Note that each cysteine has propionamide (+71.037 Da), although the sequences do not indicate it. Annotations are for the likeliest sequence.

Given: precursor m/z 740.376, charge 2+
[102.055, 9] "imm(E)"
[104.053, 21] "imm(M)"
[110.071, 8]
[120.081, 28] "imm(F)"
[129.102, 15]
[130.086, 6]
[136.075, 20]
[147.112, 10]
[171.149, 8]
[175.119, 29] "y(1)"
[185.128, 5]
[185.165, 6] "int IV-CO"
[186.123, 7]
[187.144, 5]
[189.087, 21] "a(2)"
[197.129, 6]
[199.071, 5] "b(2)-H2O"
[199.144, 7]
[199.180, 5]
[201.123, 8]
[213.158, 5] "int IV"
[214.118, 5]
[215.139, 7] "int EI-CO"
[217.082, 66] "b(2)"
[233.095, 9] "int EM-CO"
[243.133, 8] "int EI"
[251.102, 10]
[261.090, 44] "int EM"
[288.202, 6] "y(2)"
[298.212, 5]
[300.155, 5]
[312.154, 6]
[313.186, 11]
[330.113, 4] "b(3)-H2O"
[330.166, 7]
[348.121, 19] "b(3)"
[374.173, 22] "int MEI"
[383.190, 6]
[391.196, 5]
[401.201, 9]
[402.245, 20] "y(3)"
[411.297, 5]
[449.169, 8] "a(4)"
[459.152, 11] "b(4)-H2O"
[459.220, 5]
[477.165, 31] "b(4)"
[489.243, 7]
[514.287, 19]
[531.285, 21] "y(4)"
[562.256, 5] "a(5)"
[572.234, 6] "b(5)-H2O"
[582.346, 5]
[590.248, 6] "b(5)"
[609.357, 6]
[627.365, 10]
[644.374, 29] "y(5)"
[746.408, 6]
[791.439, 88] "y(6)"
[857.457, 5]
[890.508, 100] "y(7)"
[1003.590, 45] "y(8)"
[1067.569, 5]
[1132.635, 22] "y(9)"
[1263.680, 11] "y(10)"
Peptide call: SEMEIVFLENLR, 0.99
Formula: C65H106N16O21S
Calculated mass: 1478.7439 Da
Bond coverage: 10 of 11
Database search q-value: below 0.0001
From protein: Putative hydroxypyruvate isomerase (HYI, E1BAZ4)
Observed mass: 1478.737 Da

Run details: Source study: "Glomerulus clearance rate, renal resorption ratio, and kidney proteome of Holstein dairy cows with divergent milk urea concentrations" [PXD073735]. This one is from Bos taurus. The proteins underwent trypsin digestion. The experiment used Q Exactive HF as its mass spectrometer.